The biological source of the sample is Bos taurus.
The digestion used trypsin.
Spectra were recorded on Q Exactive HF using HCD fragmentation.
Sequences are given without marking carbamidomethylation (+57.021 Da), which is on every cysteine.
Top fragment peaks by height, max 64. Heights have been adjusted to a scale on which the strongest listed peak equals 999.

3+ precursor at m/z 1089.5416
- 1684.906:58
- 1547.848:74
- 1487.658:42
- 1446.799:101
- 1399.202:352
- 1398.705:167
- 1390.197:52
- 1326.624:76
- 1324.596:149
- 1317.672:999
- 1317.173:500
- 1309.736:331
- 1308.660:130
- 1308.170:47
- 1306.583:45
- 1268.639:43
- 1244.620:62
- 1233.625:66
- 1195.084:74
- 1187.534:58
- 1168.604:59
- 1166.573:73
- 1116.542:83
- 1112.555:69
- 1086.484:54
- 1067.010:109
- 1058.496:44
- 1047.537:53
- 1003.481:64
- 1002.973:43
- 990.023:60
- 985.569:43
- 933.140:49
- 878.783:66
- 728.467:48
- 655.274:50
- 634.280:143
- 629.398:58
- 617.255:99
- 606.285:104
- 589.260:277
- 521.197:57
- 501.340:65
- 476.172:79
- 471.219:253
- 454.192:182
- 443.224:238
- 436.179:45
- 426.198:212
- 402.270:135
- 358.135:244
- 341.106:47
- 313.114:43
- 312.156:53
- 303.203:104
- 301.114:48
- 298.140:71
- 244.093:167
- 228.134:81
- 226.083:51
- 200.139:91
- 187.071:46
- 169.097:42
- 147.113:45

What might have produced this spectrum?
GGENIYPAELEDFFHTHPQVQEVQVVGVK (confidence 0.99)

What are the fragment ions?
y(1) 147.113 | internal PA 169.097 | internal GE 187.071 | internal NI-CO 200.139 | b(3)-H2O 226.083 | internal NI 228.134 | b(3) 244.093 | internal PAE 298.140 | internal GEN 301.114 | y(3) 303.203 | b(4)-NH3 341.106 | b(4) 358.135 | y(4) 402.270 | a(5) 443.224 | b(5)-NH3 454.192 | b(5) 471.219 | y(5) 501.340 | a(6) 606.285 | b(6)-NH3 617.255 | y(6) 629.398 | b(6) 634.280 | y(7) 728.467 | y(9) 985.569 | y(17) 2+ 990.023 | y(18) 2+ 1047.537 | y(20) 2+ 1168.604 | y(22) 2+ 1268.639 | y(23)-H2O 2+ 1308.170 | y(23)-NH3 2+ 1308.660 | y(12) 1309.736 | y(23) 2+ 1317.173 | y(23) 2+ isotope 1317.672 | y(24)-NH3 2+ 1390.197 | y(24) 2+ 1398.705 | y(24) 2+ isotope 1399.202 | y(13) 1446.799 | y(14) 1547.848 | y(15) 1684.906

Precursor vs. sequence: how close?
Referenced to the computed m/z of 1089.5421, the error is -0.4 ppm.

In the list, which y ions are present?
y1, y3, y4, y5, y6, y7, y9, y12, y13, y14, y15, y17, y18, y20, y22, y23 and y24.

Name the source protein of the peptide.
Medium-chain acyl-CoA ligase ACSF2, mitochondrial (ACSF2, Q17QJ1), residues 516 to 544.